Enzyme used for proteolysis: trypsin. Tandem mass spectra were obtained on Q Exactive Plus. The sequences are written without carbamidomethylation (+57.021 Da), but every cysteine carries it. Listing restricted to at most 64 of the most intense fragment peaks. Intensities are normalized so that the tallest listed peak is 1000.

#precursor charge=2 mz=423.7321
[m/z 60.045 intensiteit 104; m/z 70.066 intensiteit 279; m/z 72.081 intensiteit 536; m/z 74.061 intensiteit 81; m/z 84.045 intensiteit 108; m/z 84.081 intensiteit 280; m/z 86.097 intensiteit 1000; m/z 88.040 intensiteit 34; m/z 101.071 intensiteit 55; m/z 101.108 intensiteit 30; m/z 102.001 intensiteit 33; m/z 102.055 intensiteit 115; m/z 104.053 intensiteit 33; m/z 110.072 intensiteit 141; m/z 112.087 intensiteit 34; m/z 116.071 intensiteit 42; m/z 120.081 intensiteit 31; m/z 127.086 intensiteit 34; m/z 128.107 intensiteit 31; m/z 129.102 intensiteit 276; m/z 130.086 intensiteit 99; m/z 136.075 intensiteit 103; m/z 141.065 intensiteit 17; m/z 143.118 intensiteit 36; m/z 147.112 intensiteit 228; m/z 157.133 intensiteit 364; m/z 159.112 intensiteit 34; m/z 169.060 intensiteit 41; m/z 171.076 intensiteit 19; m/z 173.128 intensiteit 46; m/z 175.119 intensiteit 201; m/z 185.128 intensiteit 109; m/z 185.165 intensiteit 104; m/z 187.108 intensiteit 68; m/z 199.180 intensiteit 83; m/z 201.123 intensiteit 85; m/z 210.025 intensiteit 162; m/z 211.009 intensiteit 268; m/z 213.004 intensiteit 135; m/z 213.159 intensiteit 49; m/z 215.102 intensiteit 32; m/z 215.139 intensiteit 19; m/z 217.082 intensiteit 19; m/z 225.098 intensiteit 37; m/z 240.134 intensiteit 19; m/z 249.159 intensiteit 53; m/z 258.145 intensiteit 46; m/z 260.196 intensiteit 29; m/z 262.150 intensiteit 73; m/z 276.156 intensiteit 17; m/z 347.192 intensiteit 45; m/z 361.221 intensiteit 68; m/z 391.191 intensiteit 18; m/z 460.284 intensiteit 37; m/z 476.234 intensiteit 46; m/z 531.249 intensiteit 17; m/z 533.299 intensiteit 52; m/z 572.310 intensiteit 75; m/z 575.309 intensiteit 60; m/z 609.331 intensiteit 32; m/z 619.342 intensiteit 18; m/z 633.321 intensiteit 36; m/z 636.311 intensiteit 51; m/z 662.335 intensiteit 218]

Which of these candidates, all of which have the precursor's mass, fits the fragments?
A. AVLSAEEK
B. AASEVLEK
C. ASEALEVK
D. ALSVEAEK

D (ALSVEAEK). Matching b and y ions: 3 for A, 2 for B, 1 for C and 7 for D.

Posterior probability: 99%
Assigned peaks:
- S immonium, 60.045
- V immonium, 72.081
- E-H2O immonium, 84.045
- K-NH3 immonium, 84.081
- L/I immonium, 86.097
- K immonium, 101.108
- E immonium, 102.055
- y1-H2O, 129.102
- y1-NH3, 130.086
- y1, 147.112
- a2, 157.133
- int. SV-CO, 159.112
- int. LS-CO, 173.128
- b2, 185.128
- int. SV, 187.108
- int. LS, 201.123
- y2-H2O, 258.145
- y2, 276.156
- y3, 347.192
- y4, 476.234
- y5, 575.309
- y6, 662.335